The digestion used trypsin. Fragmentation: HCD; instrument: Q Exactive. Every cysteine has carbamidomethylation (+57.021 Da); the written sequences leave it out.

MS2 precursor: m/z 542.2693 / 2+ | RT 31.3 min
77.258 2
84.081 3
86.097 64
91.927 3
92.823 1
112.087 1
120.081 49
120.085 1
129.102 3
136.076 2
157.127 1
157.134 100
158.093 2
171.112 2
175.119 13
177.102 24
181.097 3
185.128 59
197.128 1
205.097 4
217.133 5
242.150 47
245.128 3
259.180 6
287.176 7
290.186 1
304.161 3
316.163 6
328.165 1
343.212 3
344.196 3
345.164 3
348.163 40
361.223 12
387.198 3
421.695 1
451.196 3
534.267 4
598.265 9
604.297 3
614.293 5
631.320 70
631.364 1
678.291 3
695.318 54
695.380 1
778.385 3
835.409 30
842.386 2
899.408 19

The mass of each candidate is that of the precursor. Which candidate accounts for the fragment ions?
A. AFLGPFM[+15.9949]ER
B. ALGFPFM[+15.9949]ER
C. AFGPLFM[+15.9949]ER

B (ALGFPFM[+15.9949]ER). b and y ion matches: 6 for A, 11 for B and 4 for C.

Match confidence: 0.99
Matched peaks: [(157.134, "a2"), (631.320, "y5-64"), (86.097, "imm(L/I)"), (185.128, "b2"), (695.318, "y5"), (120.081, "imm(F)"), (242.150, "b3"), (348.163, "y5^2+"), (835.409, "y7-64"), (177.102, "internal-GF-28"), (899.408, "y7"), (175.119, "y1"), (598.265, "y4"), (316.163, "y5-64^2+"), (217.133, "internal-FP-28"), (534.267, "y4-64"), (205.097, "internal-GF"), (678.291, "y5-17"), (451.196, "y3"), (245.128, "internal-FP"), (387.198, "y3-64"), (304.161, "y2"), (778.385, "y6-64"), (171.112, "internal-LG"), (842.386, "y6"), (158.093, "y1-17"), (112.087, "imm(R-17)"), (421.695, "y6^2+")]